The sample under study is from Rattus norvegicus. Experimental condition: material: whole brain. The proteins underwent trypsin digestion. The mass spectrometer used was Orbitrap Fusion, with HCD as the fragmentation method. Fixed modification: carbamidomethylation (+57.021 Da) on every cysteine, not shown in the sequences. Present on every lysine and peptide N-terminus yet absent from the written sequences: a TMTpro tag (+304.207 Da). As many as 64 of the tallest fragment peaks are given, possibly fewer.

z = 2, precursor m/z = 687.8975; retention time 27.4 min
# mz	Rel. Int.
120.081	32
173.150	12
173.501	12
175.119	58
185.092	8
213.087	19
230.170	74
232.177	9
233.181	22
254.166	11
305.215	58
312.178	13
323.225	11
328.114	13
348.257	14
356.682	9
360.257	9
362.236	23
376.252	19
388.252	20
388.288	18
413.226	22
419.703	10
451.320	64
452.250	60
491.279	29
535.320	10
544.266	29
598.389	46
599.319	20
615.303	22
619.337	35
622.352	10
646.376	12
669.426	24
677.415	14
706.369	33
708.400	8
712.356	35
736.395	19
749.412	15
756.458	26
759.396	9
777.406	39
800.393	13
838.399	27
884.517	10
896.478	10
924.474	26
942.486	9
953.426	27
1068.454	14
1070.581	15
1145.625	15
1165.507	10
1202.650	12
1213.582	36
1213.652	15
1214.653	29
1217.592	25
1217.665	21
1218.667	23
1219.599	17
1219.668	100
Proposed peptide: GEQSAFK
Probability correct: 99%
Next best: none in contention
Modifications: only the fixed ones; Mass error: +0.3 ppm; Measured neutral mass: 1373.780 Da
Matched peaks: y1+ +K at 451.320, y2+ +F at 598.389, y3+ +A at 669.426, y4+ +S at 756.458, y5+ +Q at 884.517, b1+ +G at 362.236, b2+ +E at 491.279, b3+ +Q at 619.337, b4+ +S at 706.369, b5+ +A at 777.406, b6+ +F at 924.474, b5-H2O+ at 759.396, a5+ at 749.412, a6+ at 896.478, imm(F) at 120.081, tag ion at 305.215